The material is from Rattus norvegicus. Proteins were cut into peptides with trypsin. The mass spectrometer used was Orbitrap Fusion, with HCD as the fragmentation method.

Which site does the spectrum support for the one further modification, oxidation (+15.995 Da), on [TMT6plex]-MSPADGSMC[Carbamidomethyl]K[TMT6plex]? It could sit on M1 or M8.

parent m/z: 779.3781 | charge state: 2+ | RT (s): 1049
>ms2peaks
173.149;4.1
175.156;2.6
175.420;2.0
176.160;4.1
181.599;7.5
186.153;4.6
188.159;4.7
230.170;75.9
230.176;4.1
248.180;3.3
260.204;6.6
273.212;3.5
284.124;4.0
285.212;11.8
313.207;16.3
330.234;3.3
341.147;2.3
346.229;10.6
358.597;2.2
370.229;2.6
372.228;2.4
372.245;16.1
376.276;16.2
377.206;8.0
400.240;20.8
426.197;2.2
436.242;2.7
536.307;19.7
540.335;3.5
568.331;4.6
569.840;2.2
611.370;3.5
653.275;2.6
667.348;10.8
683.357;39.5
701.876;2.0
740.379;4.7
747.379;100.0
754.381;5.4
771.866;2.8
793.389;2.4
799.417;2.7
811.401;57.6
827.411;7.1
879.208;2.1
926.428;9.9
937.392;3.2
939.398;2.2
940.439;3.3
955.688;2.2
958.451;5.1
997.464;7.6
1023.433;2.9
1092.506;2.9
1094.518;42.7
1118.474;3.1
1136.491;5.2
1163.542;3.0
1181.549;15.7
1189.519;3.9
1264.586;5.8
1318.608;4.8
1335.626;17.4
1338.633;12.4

The ions y(5) at 811.401, y(8) at 1094.518 and y(9) at 1181.549 fit M1 and not M8. Site assignment: M1 ([TMT6plex]-M[Oxidation]SPADGSMC[Carbamidomethyl]K[TMT6plex]).

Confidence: very strong, 99%
Marked peaks:
230.17	intact tag
284.12	int(PAD)
341.15	int(PADG)
376.28	y(1)
377.21	b(1)
400.24	b(2)-64
436.24	a(2)
536.31	y(2)
568.33	b(4)-64
667.35	y(3)
683.36	b(5)-64
740.38	b(6)-64
747.38	prec-64(2+)
754.38	y(4)
793.39	y(5)-18
811.40	y(5)
827.41	b(7)-64
926.43	y(6)
958.45	b(8)-64
997.46	y(7)
1094.52	y(8)
1118.47	b(9)-64
1163.54	y(9)-18
1181.55	y(9)